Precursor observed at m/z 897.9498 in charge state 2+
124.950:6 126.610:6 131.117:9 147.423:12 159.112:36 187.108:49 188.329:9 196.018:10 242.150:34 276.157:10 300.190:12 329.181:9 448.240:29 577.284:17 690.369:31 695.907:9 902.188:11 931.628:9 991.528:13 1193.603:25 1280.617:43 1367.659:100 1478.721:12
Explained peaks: {"1367.66": "y13", "187.11": "b2", "1280.62": "y12", "159.11": "a2", "242.15": "int LQ", "690.37": "y6", "448.24": "y4", "1193.60": "y11", "577.28": "y5", "991.53": "y9", "300.19": "b3", "276.16": "y2", "329.18": "y3-H2O"}
Peptide candidates: {"SVLQSSSDSTILETAEK": 0.99}
Mods: none
Formula: C74H127N19O32
Calculated monoisotopic mass: 1793.8895 Da
Share of listed intensity explained: 81%
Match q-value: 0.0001
Source protein: Protein ELYS isoform X1 (LOC113497343, A0A7E5VWF4)
Taxon: Trichoplusia ni

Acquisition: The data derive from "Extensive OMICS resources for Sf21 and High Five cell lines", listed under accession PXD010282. The study's record names Spodoptera frugiperda and Trichoplusia ni. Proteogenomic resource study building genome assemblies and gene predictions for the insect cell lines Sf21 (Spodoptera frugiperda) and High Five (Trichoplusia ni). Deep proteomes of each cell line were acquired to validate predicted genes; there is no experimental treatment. Recorded for this sample: strain: High Five; material: cells; extract: tryptic peptides, high pH reversed-phase prefractionated; method: MaxQuant Andromeda peak list, HCD FTMS. Cleaved with trypsin. Where isotope peaks gave a fragment's charge, it was converted to its singly charged m/z.